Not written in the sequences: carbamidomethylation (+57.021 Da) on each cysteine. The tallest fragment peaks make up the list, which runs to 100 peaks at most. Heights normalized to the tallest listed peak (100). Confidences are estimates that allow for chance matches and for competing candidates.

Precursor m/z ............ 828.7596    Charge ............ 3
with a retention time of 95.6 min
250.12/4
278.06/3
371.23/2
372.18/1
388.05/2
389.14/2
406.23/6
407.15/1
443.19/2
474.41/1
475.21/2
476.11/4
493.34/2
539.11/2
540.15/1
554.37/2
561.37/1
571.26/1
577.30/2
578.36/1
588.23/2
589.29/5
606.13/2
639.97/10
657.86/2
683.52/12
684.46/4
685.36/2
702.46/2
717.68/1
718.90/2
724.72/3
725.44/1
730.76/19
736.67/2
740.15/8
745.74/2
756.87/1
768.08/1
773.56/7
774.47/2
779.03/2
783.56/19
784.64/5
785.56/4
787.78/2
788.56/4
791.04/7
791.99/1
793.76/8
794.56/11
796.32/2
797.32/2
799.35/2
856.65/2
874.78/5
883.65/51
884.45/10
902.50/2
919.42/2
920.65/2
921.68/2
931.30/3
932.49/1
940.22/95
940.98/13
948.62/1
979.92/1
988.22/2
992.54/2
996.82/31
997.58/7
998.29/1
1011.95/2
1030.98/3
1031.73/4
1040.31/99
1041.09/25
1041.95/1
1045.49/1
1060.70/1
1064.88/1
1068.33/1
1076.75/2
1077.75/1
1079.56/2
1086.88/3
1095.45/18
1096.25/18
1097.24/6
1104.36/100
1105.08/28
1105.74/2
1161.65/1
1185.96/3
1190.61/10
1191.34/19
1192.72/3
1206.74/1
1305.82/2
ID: NYQSLLEASLSSDRFPVTSLEK (0.99)
Molecular formula: C109H174N28O38 | Calculated monoisotopic mass: 2483.2544 Da | Error: +1.0 ppm | Share of listed intensity explained: 65% | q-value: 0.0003 | Species: Mesomycoplasma hyopneumoniae | Neutral mass: 2483.257 Da | Order not fixed by the main ion series: E7-A8, S12-F15, P16-V17, T18-L20, E21-K22
Peak annotations: 1104.36 is y20++, 1040.31 is y19++, 940.22 is y17++, 883.65 is y16++, 996.82 is y18++, 1105.08 is b20++, 783.56 is y14++, 1095.45 is y20-H2O++ or y20-NH3++, 683.52 is y12++, 639.97 is y11++, 740.15 is y13++, 773.56 is y7, 406.23 is b3, 250.12 is a2, 1185.96 is y21++, 278.06 is b2, 702.46 is b6-NH3, 577.30 is y5, 493.34 is b4, 856.65 is b15++, 774.47 is y7 13C, 919.42 is b8, 407.15 is b3 13C, 578.36 is y5 13C

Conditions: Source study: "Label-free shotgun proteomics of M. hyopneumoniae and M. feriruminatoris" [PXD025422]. Organisms in this study: Mesomycoplasma hyopneumoniae 232 and Mycoplasma feriruminatoris. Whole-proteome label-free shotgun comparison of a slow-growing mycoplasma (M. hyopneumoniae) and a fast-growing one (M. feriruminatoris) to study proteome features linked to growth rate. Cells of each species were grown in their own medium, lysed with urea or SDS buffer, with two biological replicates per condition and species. Sample details: strain: 232; material: cells; medium: Hayflick medium without glucose with 0.5% sodium pyruvate; time: 48 h growth. The digest was prepared with trypsin. MS instrument: LTQ Orbitrap Velos | fragmentation: CID. Low-resolution MS/MS; allow 0.5 m/z on fragment masses.